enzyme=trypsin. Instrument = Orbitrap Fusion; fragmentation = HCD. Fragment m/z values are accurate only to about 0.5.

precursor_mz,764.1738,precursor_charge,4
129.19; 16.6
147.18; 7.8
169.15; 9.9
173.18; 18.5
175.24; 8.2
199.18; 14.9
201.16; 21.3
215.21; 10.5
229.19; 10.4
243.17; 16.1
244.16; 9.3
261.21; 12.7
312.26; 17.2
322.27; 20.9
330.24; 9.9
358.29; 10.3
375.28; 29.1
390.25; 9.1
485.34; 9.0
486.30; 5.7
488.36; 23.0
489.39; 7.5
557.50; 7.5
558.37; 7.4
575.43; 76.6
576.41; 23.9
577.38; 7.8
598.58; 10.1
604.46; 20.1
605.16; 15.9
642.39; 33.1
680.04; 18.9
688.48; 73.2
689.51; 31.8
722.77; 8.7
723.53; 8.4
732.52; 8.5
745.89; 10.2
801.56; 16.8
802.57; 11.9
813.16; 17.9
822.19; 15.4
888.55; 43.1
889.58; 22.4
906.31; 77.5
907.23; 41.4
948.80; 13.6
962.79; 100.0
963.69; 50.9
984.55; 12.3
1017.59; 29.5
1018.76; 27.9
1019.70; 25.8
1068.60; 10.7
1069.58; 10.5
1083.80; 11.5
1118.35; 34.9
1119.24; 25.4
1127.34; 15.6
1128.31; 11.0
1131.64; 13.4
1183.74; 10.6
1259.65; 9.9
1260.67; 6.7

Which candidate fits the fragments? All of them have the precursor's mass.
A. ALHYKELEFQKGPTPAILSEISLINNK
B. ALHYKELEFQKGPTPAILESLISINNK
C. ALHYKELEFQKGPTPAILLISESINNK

Selected: B, ALHYKELEFQKGPTPAILESLISINNK. Compare the matched b and y ions: 25 for A, 28 for B and 22 for C.

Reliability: 99%
Matched peaks: 129.19 y1-H2O; 147.18 y1; 243.17 y2-H2O or b4(2+); 261.21 y2; 322.27 b3; 358.29 y3-NH3; 375.28 y3; 485.34 b4; 488.36 y4; 489.39 y4 isotope; 575.43 y5; 576.41 y5 isotope; 680.04 b18(3+); 688.48 y6; 689.51 y6 isotope; 801.56 y7; 813.16 b14-H2O(2+); 822.19 b14(2+); 888.55 y8; 889.58 y8 isotope; 906.31 b16(2+); 962.79 b17(2+); 984.55 b8; 1017.59 y9; 1083.80 b19(2+); 1118.35 b20-H2O(2+); 1127.34 b20(2+); 1131.64 b9; 1183.74 b21(2+); 1259.65 b10; 1260.67 b10 isotope